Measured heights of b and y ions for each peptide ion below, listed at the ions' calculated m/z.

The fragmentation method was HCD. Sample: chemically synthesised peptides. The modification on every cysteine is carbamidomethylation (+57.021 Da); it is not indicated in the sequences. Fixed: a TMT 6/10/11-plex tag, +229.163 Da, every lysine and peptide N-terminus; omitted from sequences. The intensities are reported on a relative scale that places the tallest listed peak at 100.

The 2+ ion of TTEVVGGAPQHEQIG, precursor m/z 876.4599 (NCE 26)
317.182 (2) y3,
331.218 (5) b1,
432.266 (2) b2,
446.225 (2) y4,
561.308 (7) b3,
583.283 (17) y5,
653.851 (25) b11²⁺,
660.377 (11) b4,
718.373 (64) b12²⁺,
759.445 (16) b5,
782.402 (100) b13²⁺,
808.395 (26) y7,
816.466 (5) b6,
838.944 (85) b14²⁺,
873.488 (10) b7,
879.432 (2) y8,
936.453 (2) y9,
944.525 (48) b8,
993.475 (8) y10,
1092.543 (2) y11,
1169.636 (15) b10,
1306.695 (3) b11,
1435.738 (2) b12

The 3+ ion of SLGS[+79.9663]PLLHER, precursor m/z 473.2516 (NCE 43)
175.119 (95) y1,
221.114 (43) y3²⁺,
277.656 (7) y4²⁺,
304.162 (40) y2,
317.202 (84) b1,
334.198 (2) y5²⁺,
382.724 (1) y6²⁺,
430.286 (100) b2,
441.220 (91) y3,
487.308 (28) b3,
554.305 (86) y4,
667.389 (28) y5,
764.441 (2) y6

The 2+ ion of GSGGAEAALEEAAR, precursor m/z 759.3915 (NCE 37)
175.119 (13) y1,
246.156 (2) y2,
287.192 (4) b1,
317.193 (9) y3,
374.224 (3) b2,
431.245 (2) b3,
446.236 (8) y4,
488.267 (3) b4,
559.304 (4) b5,
575.278 (1) y5,
688.346 (13) b6,
759.383 (100) b7,
830.437 (24) y8,
943.505 (6) b9,
959.479 (2) y9,
1030.516 (1) y10,
1072.547 (5) b10,
1087.538 (2) y11,
1144.559 (3) y12,
1201.590 (4) b11,
1231.591 (3) y13,
1272.627 (2) b12

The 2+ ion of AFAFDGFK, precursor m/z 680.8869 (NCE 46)
301.207 (100) b1,
376.276 (34) y1,
448.276 (69) b2,
519.313 (40) b3,
523.344 (9) y2,
580.366 (41) y3,
666.381 (9) b4,
695.393 (8) y4,
781.408 (24) b5,
838.430 (6) b6,
842.461 (5) y5,
913.498 (4) y6,
985.498 (1) b7,
1060.567 (2) y7